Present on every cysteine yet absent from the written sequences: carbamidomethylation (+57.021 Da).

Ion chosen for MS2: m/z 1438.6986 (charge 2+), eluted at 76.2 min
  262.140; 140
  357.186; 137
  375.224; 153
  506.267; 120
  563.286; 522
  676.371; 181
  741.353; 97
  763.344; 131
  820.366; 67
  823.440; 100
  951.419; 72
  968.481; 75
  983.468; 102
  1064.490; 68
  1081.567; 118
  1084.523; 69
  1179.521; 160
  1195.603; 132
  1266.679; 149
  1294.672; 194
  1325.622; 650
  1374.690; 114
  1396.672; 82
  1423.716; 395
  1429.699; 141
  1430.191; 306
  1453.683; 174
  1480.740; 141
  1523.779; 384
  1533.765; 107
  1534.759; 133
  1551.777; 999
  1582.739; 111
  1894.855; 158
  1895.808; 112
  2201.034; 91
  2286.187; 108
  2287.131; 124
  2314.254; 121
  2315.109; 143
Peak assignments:
262.140	y2 +DK
375.224	y3 +L
506.267	y4 +M
563.286	y5 +G
676.371	y6 +I
823.440	y7 +F
983.468	y8 +C
1084.523	y9 +T
1325.622	y12 +PGS
1396.672	y13 +A
1453.683	y14 +G
1582.739	y15 +E
357.186	b3 +EAR
741.353	b7
968.481	b9 +LN
1081.567	b10 +L
1195.603	b11 +N
1294.672	b12 +V
1423.716	b13 +E
1480.740	b14 +G
1551.777	b15 +A
2201.034	b21
1533.765	b15-H2O
1534.759	b15-NH3
1266.679	a12
1523.779	a15
1429.699	prec-H2O++
1430.191	prec-NH3++
Top hit: EARPGTELNLNVEGAPGSTCFIGMLDK
ID confidence: 99%
Mods: only the fixed ones
Elemental formula: C122H198N34O42S2
Calculated monoisotopic mass: 2875.3844 Da
Error: -0.6 ppm
Share of listed intensity explained: 81%
Backbone bonds with an ion: 17 of 26
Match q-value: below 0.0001
Measured neutral mass: 2875.383 Da

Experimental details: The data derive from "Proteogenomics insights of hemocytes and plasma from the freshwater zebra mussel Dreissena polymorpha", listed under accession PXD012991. Biological source: Dreissena polymorpha. Digestion enzyme: trypsin. Instrument | Q Exactive.